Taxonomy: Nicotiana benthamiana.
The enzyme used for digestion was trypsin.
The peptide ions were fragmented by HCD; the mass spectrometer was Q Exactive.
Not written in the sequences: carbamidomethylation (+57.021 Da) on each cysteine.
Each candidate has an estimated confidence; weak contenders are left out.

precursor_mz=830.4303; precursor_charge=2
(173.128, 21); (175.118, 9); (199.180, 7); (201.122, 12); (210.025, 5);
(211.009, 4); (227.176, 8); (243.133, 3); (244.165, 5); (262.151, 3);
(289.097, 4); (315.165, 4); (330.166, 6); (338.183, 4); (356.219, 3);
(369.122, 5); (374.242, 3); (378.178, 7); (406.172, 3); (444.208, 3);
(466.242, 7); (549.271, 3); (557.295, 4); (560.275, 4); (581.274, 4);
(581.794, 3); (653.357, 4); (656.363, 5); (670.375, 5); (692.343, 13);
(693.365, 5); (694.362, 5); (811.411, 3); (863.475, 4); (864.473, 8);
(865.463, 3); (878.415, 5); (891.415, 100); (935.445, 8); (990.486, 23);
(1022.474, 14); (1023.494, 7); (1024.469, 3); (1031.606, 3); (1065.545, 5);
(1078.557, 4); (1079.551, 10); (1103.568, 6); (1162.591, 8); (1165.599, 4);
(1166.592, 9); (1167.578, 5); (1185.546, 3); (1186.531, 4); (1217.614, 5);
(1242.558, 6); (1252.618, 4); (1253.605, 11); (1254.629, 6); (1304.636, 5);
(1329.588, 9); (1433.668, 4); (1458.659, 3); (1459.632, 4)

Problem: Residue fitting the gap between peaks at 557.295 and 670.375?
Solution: The difference is 113.080, which corresponds to leucine or isoleucine (L/I), residue mass 113.084.

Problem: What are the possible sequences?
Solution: LLESNLVPSASTGESR
Estimated confidence: high

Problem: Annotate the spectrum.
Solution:
175.118 → y1
199.180 → a2
227.176 → b2
243.133 → LE internal
262.151 → y2
315.165 → SNL internal
330.166 → LES internal
356.219 → b3
444.208 → LESN internal
549.271 → y5
557.295 → b5
653.357 → b6-NH3
670.375 → b6
891.415 → y9
990.486 → y10
1103.568 → y11
1217.614 → y12
1304.636 → y13
1433.668 → y14

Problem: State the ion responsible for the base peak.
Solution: m/z 891.415: y9, the last 9 residues (PSASTGESR), charge 1+.